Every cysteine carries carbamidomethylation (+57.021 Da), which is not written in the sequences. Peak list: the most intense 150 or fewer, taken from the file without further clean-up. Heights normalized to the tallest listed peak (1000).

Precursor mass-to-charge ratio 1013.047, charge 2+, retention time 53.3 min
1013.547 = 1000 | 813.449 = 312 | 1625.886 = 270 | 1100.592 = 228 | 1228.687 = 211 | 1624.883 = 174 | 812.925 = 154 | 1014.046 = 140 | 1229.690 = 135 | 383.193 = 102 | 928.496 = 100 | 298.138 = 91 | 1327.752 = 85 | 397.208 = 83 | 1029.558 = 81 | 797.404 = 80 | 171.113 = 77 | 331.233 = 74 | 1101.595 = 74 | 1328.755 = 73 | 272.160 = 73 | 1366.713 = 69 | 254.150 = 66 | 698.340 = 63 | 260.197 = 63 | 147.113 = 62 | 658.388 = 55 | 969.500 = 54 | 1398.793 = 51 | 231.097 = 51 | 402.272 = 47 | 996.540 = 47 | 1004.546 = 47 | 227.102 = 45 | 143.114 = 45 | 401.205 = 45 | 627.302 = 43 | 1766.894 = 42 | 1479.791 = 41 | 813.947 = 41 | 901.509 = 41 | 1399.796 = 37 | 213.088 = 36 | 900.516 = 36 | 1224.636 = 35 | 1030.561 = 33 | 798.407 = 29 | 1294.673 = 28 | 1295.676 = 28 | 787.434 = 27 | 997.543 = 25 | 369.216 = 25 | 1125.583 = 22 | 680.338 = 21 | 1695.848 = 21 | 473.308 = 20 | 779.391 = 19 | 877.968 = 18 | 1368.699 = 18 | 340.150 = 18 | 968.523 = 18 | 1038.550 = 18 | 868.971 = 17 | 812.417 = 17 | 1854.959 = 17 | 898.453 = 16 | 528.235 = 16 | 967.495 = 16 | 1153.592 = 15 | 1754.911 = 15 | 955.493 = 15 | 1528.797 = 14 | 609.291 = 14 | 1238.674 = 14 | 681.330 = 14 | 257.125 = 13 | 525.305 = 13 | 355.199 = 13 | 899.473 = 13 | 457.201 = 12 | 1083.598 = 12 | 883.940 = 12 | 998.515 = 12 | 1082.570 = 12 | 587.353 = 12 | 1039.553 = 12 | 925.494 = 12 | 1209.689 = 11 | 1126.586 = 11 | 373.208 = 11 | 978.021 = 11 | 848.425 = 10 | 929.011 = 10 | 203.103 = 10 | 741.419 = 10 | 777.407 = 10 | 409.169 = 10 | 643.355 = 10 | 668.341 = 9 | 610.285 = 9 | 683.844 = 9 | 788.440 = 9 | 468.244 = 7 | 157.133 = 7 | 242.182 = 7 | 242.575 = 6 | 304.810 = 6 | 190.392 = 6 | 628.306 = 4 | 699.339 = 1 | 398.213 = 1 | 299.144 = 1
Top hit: AVTEPEAVKAELEANAAAIK [high]
Calculated monoisotopic mass: 2024.0790 Da; Explained intensity: 54%; Bond coverage: 17 of 19; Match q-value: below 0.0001; Organism: Sordaria macrospora; Order not fixed by the main ion series: A1-V2, P5-E6
Fragment assignments: 147.113: y1, 171.113: b2, 203.103: int(TE-CO), 213.088: int(TE-H2O), 227.102: int(EP), 231.097: int(TE), 254.150: b3-H2O, 257.125: int(ANA), 260.197: y2, 272.160: b3, 298.138: int(PEA), 299.144: int(PEA) isotope, 331.233: y3, 373.208: a4, 383.193: b4-H2O, 397.208: int(PEAV), 398.213: int(PEAV) isotope, 401.205: b4, 402.272: y4, 473.308: y5, 525.305: int(PEAVK), 587.353: y6, 609.291: b6-H2O, 627.302: b6, 628.306: b6 isotope, 658.388: y7, 698.340: b7, 699.339: b7 isotope, 779.391: b8-H2O, 787.434: y8, 788.440: y8 isotope, 797.404: b8, 798.407: b8 isotope, 812.417: b16++, 868.971: y17-NH3++, 900.516: y9, 925.494: b9, 968.523: y19-H2O++, 996.540: b10, 997.543: b10 isotope, 1004.546: precursor-NH3++, 1029.558: y10, 1030.561: y10 isotope, 1082.570: y11-H2O, 1100.592: y11, 1101.595: y11 isotope, 1125.583: b11, 1126.586: b11 isotope, 1228.687: y12, 1229.690: y12 isotope, 1238.674: b12, 1327.752: y13, 1328.755: y13 isotope, 1398.793: y14, 1399.796: y14 isotope, 1624.883: y16, 1625.886: y16 isotope, 1854.959: y18

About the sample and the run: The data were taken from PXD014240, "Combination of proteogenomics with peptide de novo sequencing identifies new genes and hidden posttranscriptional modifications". The biological source of the sample is Sordaria macrospora. Sample details: strain: R19027 (wild type); genotype: wild type; genome: PRJNA391581; material: mycelium; time: 7 days; medium: BMM liquid medium; method: trypsin digestion, pH 8. enzyme=trypsin.